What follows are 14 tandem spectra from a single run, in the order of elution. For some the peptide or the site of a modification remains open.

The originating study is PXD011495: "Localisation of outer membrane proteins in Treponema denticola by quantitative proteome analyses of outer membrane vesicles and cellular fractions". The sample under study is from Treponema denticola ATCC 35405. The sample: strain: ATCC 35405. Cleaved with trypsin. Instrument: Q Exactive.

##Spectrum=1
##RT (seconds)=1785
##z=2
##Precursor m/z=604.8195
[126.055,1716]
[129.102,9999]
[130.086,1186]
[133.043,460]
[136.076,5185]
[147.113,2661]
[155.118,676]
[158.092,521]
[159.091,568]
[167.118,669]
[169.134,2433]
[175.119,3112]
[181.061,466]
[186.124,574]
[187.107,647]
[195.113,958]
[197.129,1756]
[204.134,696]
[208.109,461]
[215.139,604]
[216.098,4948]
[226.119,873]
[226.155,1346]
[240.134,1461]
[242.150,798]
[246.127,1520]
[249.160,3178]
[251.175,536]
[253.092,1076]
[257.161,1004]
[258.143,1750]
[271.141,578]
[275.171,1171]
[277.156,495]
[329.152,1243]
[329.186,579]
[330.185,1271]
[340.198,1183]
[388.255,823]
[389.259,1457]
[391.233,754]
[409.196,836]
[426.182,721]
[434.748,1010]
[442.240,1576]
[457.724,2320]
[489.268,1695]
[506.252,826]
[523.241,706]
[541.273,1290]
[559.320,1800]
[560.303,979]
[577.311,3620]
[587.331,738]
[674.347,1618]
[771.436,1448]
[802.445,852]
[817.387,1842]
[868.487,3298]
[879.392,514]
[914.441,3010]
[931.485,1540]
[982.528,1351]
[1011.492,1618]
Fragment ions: 129.10 [y1-H2O]; 914.44 [y9]; 147.11 [y1]; 169.13 [a2]; 457.72 [y9++]; 817.39 [y8]; 197.13 [b2]; 489.27 [y5]; 1011.49 [y10]; 130.09 [y1-NH3]; 560.30 [y6]; 409.20 [y8++]; 506.25 [y10++]; 391.23 [b4]; 426.18 [internal PPC[Carbamidomethyl]A]; 204.13 [y2]; 187.11 [y2-NH3]; 186.12 [y2-H2O]; 133.04 [imm(C(cam))]
Putative peptide: VPPPPC[Carbamidomethyl]APSTGK as its M+1 isotope
Reliability: 90%
Runners-up: none

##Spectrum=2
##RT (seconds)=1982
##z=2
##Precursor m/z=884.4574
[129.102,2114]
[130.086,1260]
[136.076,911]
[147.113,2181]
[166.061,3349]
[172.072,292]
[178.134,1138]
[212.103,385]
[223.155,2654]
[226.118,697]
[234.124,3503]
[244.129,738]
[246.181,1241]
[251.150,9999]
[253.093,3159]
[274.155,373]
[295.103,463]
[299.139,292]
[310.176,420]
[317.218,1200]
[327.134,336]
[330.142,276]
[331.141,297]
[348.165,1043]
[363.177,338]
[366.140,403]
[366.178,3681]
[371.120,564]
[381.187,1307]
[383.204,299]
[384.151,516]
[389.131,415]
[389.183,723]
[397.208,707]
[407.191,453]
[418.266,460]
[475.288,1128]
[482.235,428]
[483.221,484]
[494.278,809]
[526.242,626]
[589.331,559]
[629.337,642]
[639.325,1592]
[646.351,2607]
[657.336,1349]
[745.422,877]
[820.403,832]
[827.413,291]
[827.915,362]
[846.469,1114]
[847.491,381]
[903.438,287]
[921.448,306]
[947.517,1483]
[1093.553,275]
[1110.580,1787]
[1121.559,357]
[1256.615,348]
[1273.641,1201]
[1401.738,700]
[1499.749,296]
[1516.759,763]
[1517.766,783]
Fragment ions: 251.15 [b2]; 366.18 [b3]; 253.09 [internal HD]; 223.16 [a2]; 646.35 [y7]; 147.11 [y1]; 129.10 [y1-H2O]; 1110.58 [y11]; 639.33 [b5-H2O]; 947.52 [y10]; 657.34 [b5]; 381.19 [internal HDK]; 130.09 [y1-NH3]; 246.18 [y2]; 1273.64 [y12]; 317.22 [y3]; 475.29 [y5]; 846.47 [y9]; 348.17 [b3-H2O]; 136.08 [imm(Y)]; 745.42 [y8]; 820.40 [b6]; 494.28 [b4]; 1517.77 [y14 isotope]; 1516.76 [y14]; 244.13 [internal DK]; 1401.74 [y13]; 629.34 [a5]; 589.33 [y6]; 418.27 [y4]; 407.19 [internal DKY]; 827.92 [y15++ isotope]; 1121.56 [b9]; 1256.62 [y12-NH3]; 327.13 [internal YY]; 921.45 [b7]; 1499.75 [y14-NH3]; 172.07 [internal GN]; 299.14 [internal YY-CO]; 827.41 [y15++]; 903.44 [b7-H2O]; 330.14 [internal GNGT]; 1093.55 [y11-NH3]
Putative peptide: LHDKYYTTVGNGTAVK as its M+1 isotope
Reliability: 99%
Runners-up: none

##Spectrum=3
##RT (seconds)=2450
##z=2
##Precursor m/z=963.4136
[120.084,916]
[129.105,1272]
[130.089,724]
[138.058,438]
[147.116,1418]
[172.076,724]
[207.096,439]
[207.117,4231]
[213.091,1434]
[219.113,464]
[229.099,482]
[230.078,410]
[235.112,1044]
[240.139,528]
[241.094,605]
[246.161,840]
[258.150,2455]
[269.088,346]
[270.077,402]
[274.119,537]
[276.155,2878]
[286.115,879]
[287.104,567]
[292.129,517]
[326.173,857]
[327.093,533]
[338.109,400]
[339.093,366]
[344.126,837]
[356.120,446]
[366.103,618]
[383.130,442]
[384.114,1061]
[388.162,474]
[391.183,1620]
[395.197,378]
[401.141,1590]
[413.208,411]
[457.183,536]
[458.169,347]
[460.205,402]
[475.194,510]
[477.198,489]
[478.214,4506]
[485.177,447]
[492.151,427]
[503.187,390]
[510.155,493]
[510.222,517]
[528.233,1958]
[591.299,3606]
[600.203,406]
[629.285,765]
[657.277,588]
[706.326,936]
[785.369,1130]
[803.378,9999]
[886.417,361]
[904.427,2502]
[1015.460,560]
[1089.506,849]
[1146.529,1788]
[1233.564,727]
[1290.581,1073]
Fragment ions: 803.38 [y7]; 478.21 [y4]; 591.30 [y5]; 276.16 [y2]; 904.43 [y8]; 528.23 [internal PDLSD]; 1146.53 [y11]; 391.18 [y3]; 785.37 [y7-H2O]; 1290.58 [y13]; 706.33 [y6]; 286.12 [internal GGGN]; 326.17 [internal PDL]; 1089.51 [y10]; 1233.56 [y12]; 657.28 [internal PDLSDE]; 1015.46 [y9-NH3]; 274.12 [b3-H2O]; 292.13 [b3]; 388.16 [b5-H2O]; 230.08 [internal ND]; 460.21 [y4-H2O]; 503.19 [b6-NH3]; 886.42 [y8-H2O]
Putative peptide: SFGGGNDGSGGQTPDLSDEK as its M+1 isotope
Reliability: 99%
Runners-up: none

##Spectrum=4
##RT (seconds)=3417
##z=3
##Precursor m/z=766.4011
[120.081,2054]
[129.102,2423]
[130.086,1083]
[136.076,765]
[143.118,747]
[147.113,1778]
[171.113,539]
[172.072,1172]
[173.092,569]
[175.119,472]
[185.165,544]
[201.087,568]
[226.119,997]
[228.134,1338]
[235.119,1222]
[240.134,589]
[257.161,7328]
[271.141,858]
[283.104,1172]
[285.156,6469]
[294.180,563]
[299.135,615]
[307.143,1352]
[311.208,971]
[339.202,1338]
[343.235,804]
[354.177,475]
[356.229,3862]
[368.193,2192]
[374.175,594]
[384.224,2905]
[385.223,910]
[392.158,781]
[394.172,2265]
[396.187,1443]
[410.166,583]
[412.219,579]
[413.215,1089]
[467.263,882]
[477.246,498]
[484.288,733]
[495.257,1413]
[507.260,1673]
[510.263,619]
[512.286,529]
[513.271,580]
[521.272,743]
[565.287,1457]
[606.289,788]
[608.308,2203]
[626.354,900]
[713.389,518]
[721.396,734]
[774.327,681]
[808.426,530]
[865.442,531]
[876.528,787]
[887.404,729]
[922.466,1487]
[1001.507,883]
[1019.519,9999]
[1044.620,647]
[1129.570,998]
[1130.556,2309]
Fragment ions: 129.10 [y1-H2O]; 120.08 [imm(F)]; 147.11 [y1]; 130.09 [y1-NH3]; 343.24 [y3]; 876.53 [y8]; 887.40 [b8]; 774.33 [b7]; 1044.62 [y10]; 173.09 [a2]; 201.09 [b2]
Putative peptide: AESDKNEIFMSPAPHVVTPVK as its M+1 isotope
Reliability: 70%
Runners-up: anything else (confidence 30%)

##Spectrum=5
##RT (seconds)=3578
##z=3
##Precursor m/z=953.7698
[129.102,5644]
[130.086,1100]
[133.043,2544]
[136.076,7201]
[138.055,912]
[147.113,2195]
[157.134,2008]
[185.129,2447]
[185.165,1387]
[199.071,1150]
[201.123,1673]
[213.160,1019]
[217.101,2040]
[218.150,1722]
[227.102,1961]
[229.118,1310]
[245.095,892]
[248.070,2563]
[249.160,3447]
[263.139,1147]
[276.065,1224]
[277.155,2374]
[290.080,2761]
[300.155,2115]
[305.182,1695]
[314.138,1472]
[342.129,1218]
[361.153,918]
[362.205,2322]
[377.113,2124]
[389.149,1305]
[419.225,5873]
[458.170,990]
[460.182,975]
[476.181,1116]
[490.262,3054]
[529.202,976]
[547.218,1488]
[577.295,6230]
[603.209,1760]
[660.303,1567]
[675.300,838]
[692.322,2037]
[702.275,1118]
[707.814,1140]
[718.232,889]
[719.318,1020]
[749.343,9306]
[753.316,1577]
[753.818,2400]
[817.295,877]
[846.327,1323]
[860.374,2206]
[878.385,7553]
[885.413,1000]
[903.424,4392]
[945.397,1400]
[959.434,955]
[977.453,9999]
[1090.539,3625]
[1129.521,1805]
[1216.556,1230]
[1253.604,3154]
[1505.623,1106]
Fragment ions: 977.45 [y11]; 749.34 [y9]; 878.39 [y10]; 136.08 [imm(Y)]; 577.30 [y7]; 419.23 [y5]; 129.10 [y1-H2O]; 903.42 [b8]; 1090.54 [y12]; 249.16 [internal YI-CO]; 1253.60 [y13]; 490.26 [y6]; 290.08 [internal C[Carbamidomethyl]E]; 248.07 [internal C[Carbamidomethyl]S]; 133.04 [imm(C(cam))]; 185.13 [b2]; 753.82 [b13++ isotope]; 277.16 [internal YI]; 362.21 [y4]; 860.37 [y10-H2O]; 147.11 [y1]; 377.11 [internal ESC[Carbamidomethyl]]; 300.16 [b3]; 692.32 [y8]; 157.13 [a2]; 227.10 [internal PE]; 1129.52 [b10]; 603.21 [internal PESC[Carbamidomethyl]E]; 218.15 [y2]; 305.18 [y3]; 201.12 [y2-NH3]; 753.32 [b13++]; 660.30 [b6]; 547.22 [b5]; 185.17 [internal IV-CO]; 229.12 [internal EV]; 389.15 [internal C[Carbamidomethyl]EV]; 1216.56 [b11]; 276.07 [internal DC[Carbamidomethyl]]; 342.13 [internal DPE]; 263.14 [internal VY]; 702.28 [internal PESC[Carbamidomethyl]EV]; 476.18 [internal DC[Carbamidomethyl]SL]; 1505.62 [b13]; 130.09 [y1-NH3]; 213.16 [internal IV]; 885.41 [b8-H2O]; 529.20 [b5-H2O]; 460.18 [b4]; 361.15 [internal C[Carbamidomethyl]SL]; 675.30 [y8-NH3]
Putative peptide: LADC[Carbamidomethyl]SLKDPESC[Carbamidomethyl]EVYIVEGDSAGGSAK as its M+2 isotope
Reliability: 99%
Runners-up: none

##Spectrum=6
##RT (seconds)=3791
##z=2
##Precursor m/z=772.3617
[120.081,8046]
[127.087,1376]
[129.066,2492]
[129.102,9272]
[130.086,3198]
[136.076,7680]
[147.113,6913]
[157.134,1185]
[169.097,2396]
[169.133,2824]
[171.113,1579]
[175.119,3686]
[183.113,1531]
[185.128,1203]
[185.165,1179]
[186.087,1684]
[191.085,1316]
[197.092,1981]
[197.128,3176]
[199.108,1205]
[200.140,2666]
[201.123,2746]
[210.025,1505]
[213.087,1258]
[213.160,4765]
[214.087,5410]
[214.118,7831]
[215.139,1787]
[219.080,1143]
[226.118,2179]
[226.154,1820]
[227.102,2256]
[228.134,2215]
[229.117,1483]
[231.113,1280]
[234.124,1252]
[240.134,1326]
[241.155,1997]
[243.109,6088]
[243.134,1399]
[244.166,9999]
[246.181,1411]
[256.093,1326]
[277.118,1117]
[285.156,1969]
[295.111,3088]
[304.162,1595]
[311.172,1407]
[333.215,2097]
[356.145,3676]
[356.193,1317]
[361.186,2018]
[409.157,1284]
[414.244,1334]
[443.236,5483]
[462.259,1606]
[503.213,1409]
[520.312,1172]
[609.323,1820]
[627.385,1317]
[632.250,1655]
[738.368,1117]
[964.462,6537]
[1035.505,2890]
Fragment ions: 129.10 [y1-H2O]; 120.08 [imm(F)]; 214.12 [b2]; 147.11 [y1]; 964.46 [y8]; 356.15 [internal PEE]; 130.09 [y1-NH3]; 1035.51 [y9]; 333.22 [y3]; 361.19 [b3]; 197.09 [b2-NH3]; 609.32 [y5]; 462.26 [y4]; 246.18 [y2]; 503.21 [internal PEEF]; 409.16 [internal NFM[Oxidation]]; 738.37 [y6]
Putative peptide: VNFM[Oxidation]APEEFESVK as its M+1 isotope
Reliability: 99%
Runners-up: none

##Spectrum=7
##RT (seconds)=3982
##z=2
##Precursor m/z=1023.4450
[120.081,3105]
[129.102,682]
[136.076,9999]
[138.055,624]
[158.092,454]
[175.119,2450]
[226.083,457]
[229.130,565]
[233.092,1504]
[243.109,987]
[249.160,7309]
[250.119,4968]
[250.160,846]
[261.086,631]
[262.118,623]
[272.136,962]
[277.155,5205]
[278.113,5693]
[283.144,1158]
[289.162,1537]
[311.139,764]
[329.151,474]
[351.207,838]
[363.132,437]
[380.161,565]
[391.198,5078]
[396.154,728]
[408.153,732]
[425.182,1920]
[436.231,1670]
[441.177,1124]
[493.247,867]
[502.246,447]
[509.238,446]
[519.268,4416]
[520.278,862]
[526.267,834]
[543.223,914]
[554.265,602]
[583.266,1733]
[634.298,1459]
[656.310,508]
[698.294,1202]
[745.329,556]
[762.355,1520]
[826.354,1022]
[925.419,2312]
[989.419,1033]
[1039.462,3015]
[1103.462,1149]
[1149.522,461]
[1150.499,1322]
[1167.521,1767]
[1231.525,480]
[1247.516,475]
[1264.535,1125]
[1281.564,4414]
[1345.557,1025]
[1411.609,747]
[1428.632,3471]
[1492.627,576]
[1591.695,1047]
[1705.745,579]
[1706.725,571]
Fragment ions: 136.08 [imm(Y)]; 249.16 [a2]; 278.11 [internal YN]; 277.16 [b2]; 391.20 [b3]; 250.12 [internal YN-CO]; 519.27 [y4-CH4SO]; 1281.56 [y10-CH4SO]; 1428.63 [y11-CH4SO]; 120.08 [imm(F)]; 1039.46 [b8-H2O]; 175.12 [y1]; 925.42 [b7-H2O]; 425.18 [internal NYF]; 1167.52 [y9-CH4SO]; 583.27 [y4]; 436.23 [y3]; 289.16 [y2]; 762.36 [y6-CH4SO]; 634.30 [y5-CH4SO]; 698.29 [y5]; 283.14 [internal YF-CO]; 1103.46 [y8]; 441.18 [internal YNY]; 1591.70 [y12-CH4SO]; 989.42 [y7]; 1345.56 [y10]; 826.35 [y6]; 243.11 [internal NQ]; 272.14 [y2-NH3]; 526.27 [a4]; 311.14 [internal YF]; 262.12 [internal FN]; 554.27 [b4]; 1705.75 [y13-CH4SO]; 1492.63 [y11]; 1231.53 [y9]; 158.09 [y1-NH3]
Putative peptide: LYNYFNQNYQN[Deamidated]M[Oxidation]FNR
Reliability: 99%
Runners-up: none

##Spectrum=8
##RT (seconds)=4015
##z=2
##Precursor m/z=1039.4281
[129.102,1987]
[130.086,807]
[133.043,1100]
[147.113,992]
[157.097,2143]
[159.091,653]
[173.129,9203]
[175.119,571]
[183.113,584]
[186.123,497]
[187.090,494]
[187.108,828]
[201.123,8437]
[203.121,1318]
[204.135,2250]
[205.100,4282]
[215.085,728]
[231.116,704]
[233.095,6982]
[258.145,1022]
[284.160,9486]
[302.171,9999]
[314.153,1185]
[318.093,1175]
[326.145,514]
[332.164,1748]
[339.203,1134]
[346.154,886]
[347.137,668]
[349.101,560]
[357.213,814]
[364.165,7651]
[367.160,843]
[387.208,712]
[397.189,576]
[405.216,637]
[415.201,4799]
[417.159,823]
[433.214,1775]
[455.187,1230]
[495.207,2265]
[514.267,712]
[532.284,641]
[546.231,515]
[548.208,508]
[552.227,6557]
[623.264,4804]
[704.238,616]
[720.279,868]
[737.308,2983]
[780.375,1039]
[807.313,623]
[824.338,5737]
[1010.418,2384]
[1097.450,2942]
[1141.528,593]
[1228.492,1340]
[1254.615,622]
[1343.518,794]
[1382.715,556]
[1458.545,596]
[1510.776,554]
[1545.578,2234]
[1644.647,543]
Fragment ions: 302.17 [b3]; 284.16 [b3-H2O]; 173.13 [a2]; 201.12 [b2]; 364.17 [y3]; 233.10 [internal TM]; 552.23 [y5]; 824.34 [y8]; 623.26 [y6]; 415.20 [b4-H2O]; 205.10 [internal TM-CO]; 737.31 [y7]; 1097.45 [y10]; 1010.42 [y9]; 495.21 [y4]; 204.14 [y2]; 1545.58 [y14]; 129.10 [y1-H2O]; 433.21 [b4]; 332.16 [internal VTM]; 1228.49 [y11]; 203.12 [internal MV-CO]; 314.15 [internal VTM-H2O]; 318.09 [internal SDD]; 133.04 [imm(C(cam))]; 147.11 [y1]; 346.15 [y3-H2O]; 720.28 [y7-NH3]; 187.11 [y2-NH3]; 417.16 [internal VSDD]; 130.09 [y1-NH3]; 1343.52 [y12]; 215.09 [internal TM-H2O]; 514.27 [b5-H2O]; 231.12 [internal MV]; 347.14 [y3-NH3]; 159.09 [imm(W)]; 532.28 [b5]; 405.22 [a4]; 807.31 [y8-NH3]; 1458.55 [y13]; 183.11 [b2-H2O]; 349.10 [internal GMC[Carbamidomethyl]]; 1644.65 [y15]; 186.12 [y2-H2O]
Putative peptide: TVTMVSDDMSWSNAGMC[Carbamidomethyl]GK as its M+1 isotope
Reliability: 99%
Runners-up: none

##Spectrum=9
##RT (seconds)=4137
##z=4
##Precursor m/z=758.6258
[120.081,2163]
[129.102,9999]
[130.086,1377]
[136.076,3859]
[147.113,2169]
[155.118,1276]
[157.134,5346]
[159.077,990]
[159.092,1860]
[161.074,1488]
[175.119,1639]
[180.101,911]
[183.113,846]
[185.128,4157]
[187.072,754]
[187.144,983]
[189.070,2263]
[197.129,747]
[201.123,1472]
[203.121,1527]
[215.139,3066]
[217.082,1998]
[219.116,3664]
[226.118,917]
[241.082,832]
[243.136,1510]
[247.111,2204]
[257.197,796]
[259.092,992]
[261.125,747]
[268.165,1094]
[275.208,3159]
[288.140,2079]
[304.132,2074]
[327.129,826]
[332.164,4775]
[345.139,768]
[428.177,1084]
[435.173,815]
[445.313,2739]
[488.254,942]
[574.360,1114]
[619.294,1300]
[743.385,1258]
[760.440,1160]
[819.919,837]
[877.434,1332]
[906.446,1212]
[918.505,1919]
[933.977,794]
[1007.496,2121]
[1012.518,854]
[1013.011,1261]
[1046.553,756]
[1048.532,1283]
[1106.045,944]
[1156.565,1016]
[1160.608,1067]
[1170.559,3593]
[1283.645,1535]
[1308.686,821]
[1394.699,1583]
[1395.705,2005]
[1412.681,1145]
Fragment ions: 129.10 [y1-H2O]; 157.13 [a2]; 332.16 [b3]; 185.13 [b2]; 275.21 [y2]; 445.31 [y4]; 147.11 [y1]; 120.08 [imm(F)]; 288.14 [internal VGM]; 304.13 [internal M[Oxidation]VG]; 1395.71 [y12]; 918.51 [y8]; 159.09 [imm(W)]; 130.09 [y1-NH3]; 877.43 [y15++]; 619.29 [b6]; 1048.53 [y19++]; 1013.01 [y18++]; 760.44 [y6]; 574.36 [y5]; 268.17 [b3-CH4SO]; 1156.57 [y21++]; 1106.05 [y20++]; 488.25 [b5]; 819.92 [y14++]; 1308.69 [y11]; 435.17 [internal M[Oxidation]VGM]; 257.20 [y2-H2O]; 933.98 [y16++]; 1046.55 [y9]
Putative peptide: ALM[Oxidation]VGMVTDAGTIDDKSFN[Deamidated]QGTWEGIKK as its M+2 isotope
Reliability: 65%
Runners-up: ALM[Oxidation]VGMVTDAGTIDDKSFNQGTWEGIKK as its M+3 isotope (confidence 20%); anything else (confidence 15%)

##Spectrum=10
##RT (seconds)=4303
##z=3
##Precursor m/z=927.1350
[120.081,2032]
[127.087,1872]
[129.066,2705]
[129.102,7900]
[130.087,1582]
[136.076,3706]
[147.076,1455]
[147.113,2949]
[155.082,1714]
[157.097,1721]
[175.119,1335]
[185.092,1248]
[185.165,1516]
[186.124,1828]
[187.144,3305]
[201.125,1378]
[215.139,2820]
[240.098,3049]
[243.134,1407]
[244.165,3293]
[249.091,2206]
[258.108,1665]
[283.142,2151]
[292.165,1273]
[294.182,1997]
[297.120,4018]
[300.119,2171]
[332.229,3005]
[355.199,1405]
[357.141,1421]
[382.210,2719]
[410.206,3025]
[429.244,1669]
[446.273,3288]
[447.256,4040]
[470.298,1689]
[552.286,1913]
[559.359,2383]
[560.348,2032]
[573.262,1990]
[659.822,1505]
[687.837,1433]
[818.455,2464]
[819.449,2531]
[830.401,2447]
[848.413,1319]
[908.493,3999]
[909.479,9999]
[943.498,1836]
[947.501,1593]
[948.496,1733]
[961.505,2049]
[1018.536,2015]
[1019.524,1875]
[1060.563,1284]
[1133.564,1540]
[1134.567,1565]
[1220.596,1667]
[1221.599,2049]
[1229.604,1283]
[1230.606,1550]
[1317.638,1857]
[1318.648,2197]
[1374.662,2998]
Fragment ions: 129.10 [y1-H2O]; 297.12 [b3-H2O]; 136.08 [imm(Y)]; 446.27 [y4]; 240.10 [b2-H2O]; 410.21 [b4-H2O]; 332.23 [y3]; 1374.66 [y13]; 147.11 [y1]; 818.46 [y7]; 830.40 [b7-H2O]; 559.36 [y5]; 1318.65 [y12 isotope]; 300.12 [internal PSD]; 961.51 [b8]; 1221.60 [y11 isotope]; 1018.54 [y9]; 573.26 [b5-H2O]; 1317.64 [y12]; 943.50 [b8-H2O]; 470.30 [internal KELV]; 429.24 [y4-NH3]; 1220.60 [y11]; 258.11 [b2]; 947.50 [y8]; 130.09 [y1-NH3]; 1134.57 [y10 isotope]; 1133.56 [y10]; 687.84 [y13++]; 357.14 [internal GPSD]; 848.41 [b7]; 1060.56 [b9]
Putative peptide: EQGLYKELVTLEGPSDAEC[Carbamidomethyl]VINGKK as its M+2 isotope
Reliability: 90%
Runners-up: none

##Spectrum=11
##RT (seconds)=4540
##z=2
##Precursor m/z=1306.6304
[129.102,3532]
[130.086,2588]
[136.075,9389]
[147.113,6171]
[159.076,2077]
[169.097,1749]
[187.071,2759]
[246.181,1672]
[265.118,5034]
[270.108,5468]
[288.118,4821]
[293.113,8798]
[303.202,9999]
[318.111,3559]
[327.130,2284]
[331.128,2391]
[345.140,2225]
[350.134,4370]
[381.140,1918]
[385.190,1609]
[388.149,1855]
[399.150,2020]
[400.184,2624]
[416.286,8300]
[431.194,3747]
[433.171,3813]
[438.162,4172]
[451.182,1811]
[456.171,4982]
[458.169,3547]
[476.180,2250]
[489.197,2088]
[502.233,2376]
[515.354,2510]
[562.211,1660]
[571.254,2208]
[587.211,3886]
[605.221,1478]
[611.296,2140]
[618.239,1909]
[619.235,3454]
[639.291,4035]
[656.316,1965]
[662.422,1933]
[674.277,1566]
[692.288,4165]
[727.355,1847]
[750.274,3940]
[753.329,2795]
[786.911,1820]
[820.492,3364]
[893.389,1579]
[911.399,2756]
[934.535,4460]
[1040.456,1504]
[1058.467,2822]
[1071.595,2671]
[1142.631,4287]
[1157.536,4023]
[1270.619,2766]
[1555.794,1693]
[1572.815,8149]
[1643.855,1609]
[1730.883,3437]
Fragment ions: 303.20 [y3]; 136.08 [imm(Y)]; 293.11 [b2]; 416.29 [y4]; 1572.82 [y15]; 147.11 [y1]; 270.11 [internal EGT-H2O]; 265.12 [a2]; 288.12 [internal EGT]; 934.54 [y9]; 350.13 [b3]; 1142.63 [y11]; 639.29 [internal PAFDAH]; 750.27 [b7-H2O]; 433.17 [b4-H2O]; 431.19 [internal EGMI]; 318.11 [internal EGM]; 129.10 [y1-H2O]; 619.24 [b6-H2O]; 1730.88 [y17]; 820.49 [y8]; 187.07 [internal EG]; 1071.60 [y10]; 130.09 [y1-NH3]; 515.35 [y5]; 502.23 [internal PAFDA]; 345.14 [internal GTEG]; 159.08 [internal GT]; 662.42 [y6]; 786.91 [y15++]; 451.18 [b4]; 169.10 [internal AP]; 1555.79 [y15-NH3]; 246.18 [y2]; 562.21 [b5-H2O]; 1643.86 [y16]
Putative peptide: YEGTEGMISAPAFDAHNGTFVIGVK as its M+1 isotope
Reliability: 99%
Runners-up: none

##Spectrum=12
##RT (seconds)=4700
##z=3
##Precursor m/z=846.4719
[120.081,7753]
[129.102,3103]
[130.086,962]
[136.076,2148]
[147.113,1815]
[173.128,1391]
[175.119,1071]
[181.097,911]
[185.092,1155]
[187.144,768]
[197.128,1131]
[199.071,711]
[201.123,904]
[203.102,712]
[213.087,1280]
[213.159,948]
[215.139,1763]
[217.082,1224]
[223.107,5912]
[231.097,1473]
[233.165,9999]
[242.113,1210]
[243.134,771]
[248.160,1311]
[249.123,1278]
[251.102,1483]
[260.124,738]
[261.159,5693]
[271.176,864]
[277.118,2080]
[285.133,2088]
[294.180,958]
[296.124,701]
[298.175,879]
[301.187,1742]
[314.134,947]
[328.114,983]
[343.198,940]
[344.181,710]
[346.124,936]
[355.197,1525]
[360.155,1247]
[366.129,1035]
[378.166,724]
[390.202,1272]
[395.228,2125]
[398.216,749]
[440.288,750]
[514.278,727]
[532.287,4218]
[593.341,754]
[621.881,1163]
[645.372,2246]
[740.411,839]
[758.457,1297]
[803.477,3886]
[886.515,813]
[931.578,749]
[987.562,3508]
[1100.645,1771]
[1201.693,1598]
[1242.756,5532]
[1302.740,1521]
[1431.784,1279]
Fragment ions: 223.11 [a2]; 1242.76 [y11]; 803.48 [y7]; 136.08 [imm(Y)]; 251.10 [b2]; 242.11 [internal TAS-H2O]; 621.88 [y11++]; 175.12 [y1]; 366.13 [b3]; 328.11 [internal DTE-H2O]; 346.12 [internal DTE]; 298.18 [internal SIP]; 271.18 [y2-NH3]; 440.29 [internal PTLK]; 931.58 [y8]; 260.12 [internal TAS]; 344.18 [internal TEL]
Putative peptide: SYDTELVLTASIPTLKPAAIYLR as its M+2 isotope
Reliability: 75%
Runners-up: anything else (confidence 25%)

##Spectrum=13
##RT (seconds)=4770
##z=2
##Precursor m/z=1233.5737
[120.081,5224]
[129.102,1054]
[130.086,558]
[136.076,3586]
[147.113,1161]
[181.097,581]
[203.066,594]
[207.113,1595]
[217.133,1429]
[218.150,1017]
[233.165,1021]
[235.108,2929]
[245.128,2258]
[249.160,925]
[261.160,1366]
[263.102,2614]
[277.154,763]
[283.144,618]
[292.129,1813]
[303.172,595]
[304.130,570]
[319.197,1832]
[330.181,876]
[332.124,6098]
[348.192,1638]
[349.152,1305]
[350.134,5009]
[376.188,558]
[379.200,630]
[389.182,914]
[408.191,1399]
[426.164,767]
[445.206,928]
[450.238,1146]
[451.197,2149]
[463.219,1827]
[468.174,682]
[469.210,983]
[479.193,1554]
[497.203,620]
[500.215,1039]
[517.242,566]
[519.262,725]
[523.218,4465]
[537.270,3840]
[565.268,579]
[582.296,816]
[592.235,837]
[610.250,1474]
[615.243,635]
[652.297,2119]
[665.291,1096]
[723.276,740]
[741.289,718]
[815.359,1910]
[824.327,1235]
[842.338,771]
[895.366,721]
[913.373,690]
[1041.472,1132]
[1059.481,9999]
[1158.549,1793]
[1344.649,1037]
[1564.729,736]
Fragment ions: 1059.48 [y9]; 332.12 [b3-H2O]; 120.08 [imm(F)]; 350.13 [b3]; 523.22 [internal PFYD]; 537.27 [y5]; 136.08 [imm(Y)]; 235.11 [a2]; 263.10 [b2]; 245.13 [internal PF]; 652.30 [y6]; 815.36 [y7]; 319.20 [y3]; 463.22 [internal DSFL]; 292.13 [internal YQ]; 1158.55 [y10]; 348.19 [internal SFL]; 479.19 [b4-H2O]; 610.25 [internal PFYDS]; 217.13 [internal PF-CO]; 408.19 [internal PFY]; 261.16 [internal FL]; 349.15 [internal YQG]; 147.11 [y1]; 450.24 [y4]; 1041.47 [y9-H2O]; 129.10 [y1-H2O]; 1344.65 [y12]; 233.17 [internal FL-CO]; 218.15 [y2]; 469.21 [a4]; 249.16 [internal LY-CO]; 330.18 [internal SFL-H2O]; 426.16 [internal FYD]; 277.15 [internal LY]; 1564.73 [y14]; 519.26 [y5-H2O]; 741.29 [internal PFYDSM]; 497.20 [b4]; 203.07 [internal DS]; 304.13 [internal MTA]; 130.09 [y1-NH3]
Putative peptide: FDSFLYQGYSVVPFYDSMTAK as its M+1 isotope
Reliability: 99%
Runners-up: none

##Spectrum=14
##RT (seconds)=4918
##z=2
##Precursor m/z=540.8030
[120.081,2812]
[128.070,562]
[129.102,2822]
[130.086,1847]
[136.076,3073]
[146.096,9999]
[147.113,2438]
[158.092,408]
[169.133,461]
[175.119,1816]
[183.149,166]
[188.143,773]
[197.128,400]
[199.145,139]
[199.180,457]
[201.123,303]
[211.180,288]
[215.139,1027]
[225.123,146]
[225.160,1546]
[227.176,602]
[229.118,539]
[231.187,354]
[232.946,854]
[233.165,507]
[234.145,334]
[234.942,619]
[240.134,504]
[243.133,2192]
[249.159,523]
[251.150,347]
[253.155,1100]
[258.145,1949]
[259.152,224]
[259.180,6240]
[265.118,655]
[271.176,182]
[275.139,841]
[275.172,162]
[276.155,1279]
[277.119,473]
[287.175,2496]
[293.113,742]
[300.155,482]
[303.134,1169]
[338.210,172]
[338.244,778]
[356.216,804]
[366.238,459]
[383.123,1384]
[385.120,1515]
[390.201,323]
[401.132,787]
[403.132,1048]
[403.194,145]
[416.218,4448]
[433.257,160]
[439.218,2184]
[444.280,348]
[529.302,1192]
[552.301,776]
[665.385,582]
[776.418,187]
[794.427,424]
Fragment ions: 259.18 [a2]; 416.22 [b3]; 136.08 [imm(Y)]; 129.10 [y1-H2O]; 120.08 [imm(F)]; 287.18 [b2]; 147.11 [y1]; 243.13 [internal EL]; 439.22 [y3]; 258.15 [y2-H2O]; 130.09 [y1-NH3]; 276.16 [y2]; 529.30 [b4]; 215.14 [internal EL-CO]; 356.22 [internal ELI]; 552.30 [y4]; 293.11 [internal YE]; 265.12 [internal YE-CO]; 227.18 [internal LI]; 665.39 [y5]; 277.12 [internal FE]; 199.18 [internal LI-CO]; 794.43 [y6]; 390.20 [internal FEL]; 776.42 [y6-H2O]; 338.21 [internal ELI-H2O]; 225.12 [internal EL-H2O]
Putative peptide: [Delta:H(2)C(2)]-IFELIYEK
Reliability: 90%
Runners-up: none